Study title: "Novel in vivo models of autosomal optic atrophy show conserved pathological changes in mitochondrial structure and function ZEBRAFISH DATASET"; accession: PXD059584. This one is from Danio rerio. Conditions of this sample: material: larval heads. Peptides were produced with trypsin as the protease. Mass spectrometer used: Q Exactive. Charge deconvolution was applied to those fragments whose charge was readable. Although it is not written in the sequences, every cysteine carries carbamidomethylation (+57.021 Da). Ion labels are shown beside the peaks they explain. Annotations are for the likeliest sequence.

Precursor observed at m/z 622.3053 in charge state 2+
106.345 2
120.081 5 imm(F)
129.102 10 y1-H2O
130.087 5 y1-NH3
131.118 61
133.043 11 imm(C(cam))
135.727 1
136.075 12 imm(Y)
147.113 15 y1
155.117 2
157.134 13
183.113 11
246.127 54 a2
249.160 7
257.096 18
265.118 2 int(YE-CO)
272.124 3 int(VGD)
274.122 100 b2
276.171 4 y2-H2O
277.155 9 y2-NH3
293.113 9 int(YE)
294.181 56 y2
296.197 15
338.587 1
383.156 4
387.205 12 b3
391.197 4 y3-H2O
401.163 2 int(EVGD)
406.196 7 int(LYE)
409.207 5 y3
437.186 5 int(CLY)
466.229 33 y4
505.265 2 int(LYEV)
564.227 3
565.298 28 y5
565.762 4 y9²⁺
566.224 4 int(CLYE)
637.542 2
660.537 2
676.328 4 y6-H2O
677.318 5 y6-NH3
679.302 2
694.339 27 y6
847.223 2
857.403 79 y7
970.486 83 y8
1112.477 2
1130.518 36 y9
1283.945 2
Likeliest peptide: ICLYEVGDFK (confident, 99%)
Elemental formula: C57H86N12O17S; Monoisotopic mass: 1242.5955 Da; Species: Danio rerio